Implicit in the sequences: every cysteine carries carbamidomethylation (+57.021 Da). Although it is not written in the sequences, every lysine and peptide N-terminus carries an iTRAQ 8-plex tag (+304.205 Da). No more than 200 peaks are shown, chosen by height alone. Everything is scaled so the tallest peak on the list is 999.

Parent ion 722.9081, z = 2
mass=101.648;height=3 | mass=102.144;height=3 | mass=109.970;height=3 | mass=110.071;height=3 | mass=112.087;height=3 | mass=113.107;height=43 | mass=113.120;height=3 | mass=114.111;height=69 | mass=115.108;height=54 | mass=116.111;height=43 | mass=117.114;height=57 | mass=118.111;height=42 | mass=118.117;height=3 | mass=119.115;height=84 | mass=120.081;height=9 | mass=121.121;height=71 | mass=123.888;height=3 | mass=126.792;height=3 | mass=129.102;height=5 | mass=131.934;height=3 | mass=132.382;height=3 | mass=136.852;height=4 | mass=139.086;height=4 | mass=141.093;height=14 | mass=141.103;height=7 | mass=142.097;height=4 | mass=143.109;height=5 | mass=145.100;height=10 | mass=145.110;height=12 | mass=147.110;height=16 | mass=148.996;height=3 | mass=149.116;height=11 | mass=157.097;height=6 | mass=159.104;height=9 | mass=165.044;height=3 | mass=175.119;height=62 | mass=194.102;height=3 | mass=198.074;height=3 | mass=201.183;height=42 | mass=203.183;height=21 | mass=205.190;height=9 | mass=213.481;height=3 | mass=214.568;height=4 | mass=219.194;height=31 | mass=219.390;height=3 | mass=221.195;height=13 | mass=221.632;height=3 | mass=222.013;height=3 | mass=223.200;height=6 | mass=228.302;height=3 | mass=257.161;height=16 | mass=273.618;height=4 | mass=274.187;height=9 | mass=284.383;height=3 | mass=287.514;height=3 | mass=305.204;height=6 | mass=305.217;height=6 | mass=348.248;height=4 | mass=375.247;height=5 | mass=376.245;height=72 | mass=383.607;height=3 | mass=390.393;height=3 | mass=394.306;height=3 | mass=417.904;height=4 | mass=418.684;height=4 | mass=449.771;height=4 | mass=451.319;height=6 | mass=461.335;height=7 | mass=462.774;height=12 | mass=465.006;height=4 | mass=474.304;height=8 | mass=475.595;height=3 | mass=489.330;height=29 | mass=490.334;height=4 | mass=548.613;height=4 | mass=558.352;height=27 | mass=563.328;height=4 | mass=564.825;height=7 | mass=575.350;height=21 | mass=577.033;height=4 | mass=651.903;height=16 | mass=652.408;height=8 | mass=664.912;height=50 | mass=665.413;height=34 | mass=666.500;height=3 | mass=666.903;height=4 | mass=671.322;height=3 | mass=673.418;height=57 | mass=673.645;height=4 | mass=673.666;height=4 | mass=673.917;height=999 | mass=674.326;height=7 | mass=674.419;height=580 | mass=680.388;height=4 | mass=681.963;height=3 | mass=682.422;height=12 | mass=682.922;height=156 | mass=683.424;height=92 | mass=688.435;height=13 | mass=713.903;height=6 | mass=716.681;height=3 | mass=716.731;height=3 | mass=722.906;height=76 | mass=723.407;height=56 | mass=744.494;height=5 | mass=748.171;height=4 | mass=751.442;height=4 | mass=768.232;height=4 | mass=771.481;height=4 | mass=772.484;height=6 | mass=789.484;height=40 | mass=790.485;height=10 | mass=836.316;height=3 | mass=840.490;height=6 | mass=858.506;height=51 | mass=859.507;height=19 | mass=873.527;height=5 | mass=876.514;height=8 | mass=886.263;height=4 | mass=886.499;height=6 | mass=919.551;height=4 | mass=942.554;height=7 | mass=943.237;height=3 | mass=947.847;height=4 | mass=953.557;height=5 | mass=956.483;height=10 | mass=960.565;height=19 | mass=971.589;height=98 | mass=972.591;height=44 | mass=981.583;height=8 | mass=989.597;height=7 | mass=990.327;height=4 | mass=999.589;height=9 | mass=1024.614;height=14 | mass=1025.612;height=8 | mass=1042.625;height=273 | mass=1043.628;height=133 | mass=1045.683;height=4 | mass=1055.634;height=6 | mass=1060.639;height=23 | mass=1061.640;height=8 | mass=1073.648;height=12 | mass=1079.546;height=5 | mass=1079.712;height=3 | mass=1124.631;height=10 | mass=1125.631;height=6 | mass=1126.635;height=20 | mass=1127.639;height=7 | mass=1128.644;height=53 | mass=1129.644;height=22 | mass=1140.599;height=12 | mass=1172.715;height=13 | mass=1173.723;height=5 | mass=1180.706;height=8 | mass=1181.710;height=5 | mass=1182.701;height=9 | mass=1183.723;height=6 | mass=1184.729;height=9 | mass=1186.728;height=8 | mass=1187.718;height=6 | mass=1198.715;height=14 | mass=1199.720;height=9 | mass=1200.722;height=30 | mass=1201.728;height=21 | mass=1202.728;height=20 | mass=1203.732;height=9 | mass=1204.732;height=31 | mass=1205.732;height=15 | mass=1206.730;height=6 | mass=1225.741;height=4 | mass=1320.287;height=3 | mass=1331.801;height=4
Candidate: ALS[Phospho]TLTSIVR
Chance of being right: 0.98
Elemental formula: C53[13C]7H110N16[15N]O21P | Monoisotopic mass: 1443.8005 Da | Error: +0.8 ppm | Explained intensity: 61% | Backbone bonds with an ion: 8 of 9 | Measured neutral mass: 1443.802 Da | Order not shown by the fragments: S7-I8
Labelled peaks: 112.087 [Imm-R-NH3]; 113.107 [tag reporter]; 113.120 [tag reporter]; 114.111 [tag reporter]; 115.108 [tag reporter]; 116.111 [tag reporter]; 117.114 [tag reporter]; 118.111 [tag reporter]; 118.117 [tag reporter]; 119.115 [tag reporter]; 121.121 [tag reporter]; 175.119 [y1]; 257.161 [y2-NH3]; 274.187 [y2]; 305.217 [whole tag]; 376.245 [b1]; 461.335 [a2]; 474.304 [y4]; 489.330 [b2]; 490.334 [b2 iso1]; 558.352 [b3-H3PO4]; 575.350 [y5]; 673.917 [prec-H3PO4 2+]; 674.419 [prec-H3PO4 2+ iso1]; 688.435 [y6]; 713.903 [prec-H2O 2+]; 722.906 [prec 2+]; 723.407 [prec 2+ iso1]; 771.481 [y7-H2O]; 772.484 [b5-H3PO4]; 789.484 [y7]; 790.485 [y7 iso1]; 858.506 [y8-H3PO4]; 859.507 [y8-H3PO4 iso1]; 873.527 [b6-H3PO4]; 956.483 [y8]; 960.565 [b7-H3PO4]; 971.589 [y9-H3PO4]; 972.591 [y9-H3PO4 iso1]; 1073.648 [b8-H3PO4]; 1172.715 [b9-H3PO4]; 1173.723 [b9-H3PO4 iso1]

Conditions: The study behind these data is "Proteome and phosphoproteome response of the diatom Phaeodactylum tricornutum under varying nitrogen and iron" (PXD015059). Sample source (organism): Phaeodactylum tricornutum. The sample: material: cells; fraction: fraction 2. MS instrument: LTQ Orbitrap Velos.